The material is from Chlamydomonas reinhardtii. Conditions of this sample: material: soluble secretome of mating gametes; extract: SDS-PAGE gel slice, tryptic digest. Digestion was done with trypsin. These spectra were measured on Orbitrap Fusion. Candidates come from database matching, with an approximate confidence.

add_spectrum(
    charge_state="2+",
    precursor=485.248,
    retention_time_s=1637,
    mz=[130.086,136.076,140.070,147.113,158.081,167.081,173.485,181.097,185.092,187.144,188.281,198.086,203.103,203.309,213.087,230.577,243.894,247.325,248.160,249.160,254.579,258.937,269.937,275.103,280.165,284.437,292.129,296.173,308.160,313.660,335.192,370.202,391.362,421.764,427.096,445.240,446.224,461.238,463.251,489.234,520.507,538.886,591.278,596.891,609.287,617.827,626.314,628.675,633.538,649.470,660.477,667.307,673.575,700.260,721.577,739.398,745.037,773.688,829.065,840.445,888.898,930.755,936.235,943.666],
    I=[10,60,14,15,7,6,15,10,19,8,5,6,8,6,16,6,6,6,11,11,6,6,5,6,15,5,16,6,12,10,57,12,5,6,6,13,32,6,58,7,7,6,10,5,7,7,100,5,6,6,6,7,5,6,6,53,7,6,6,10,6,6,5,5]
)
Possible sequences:
  ETLYQSTK - 99%
Elemental formula: C42H68N10O16 | Matched intensity: 60% | From protein: fructose-bisphosphate aldolase (CHLRE_02g093450v5, A8I9H5) | Neutral mass: 968.481 Da | Residues the ladder does not order: none
Ions assigned:
y1	147.113
y2	248.160
y3	335.192
y4	463.251
y5	626.314
y5++	313.660
y6	739.398
y6++	370.202
y7	840.445
y1-NH3	130.086
y4-H2O	445.240
y4-NH3	446.224
y5-NH3	609.287
b2-H2O	213.087
b4-H2O	489.234
a2	203.103
internal YQ	292.129
Y immonium	136.076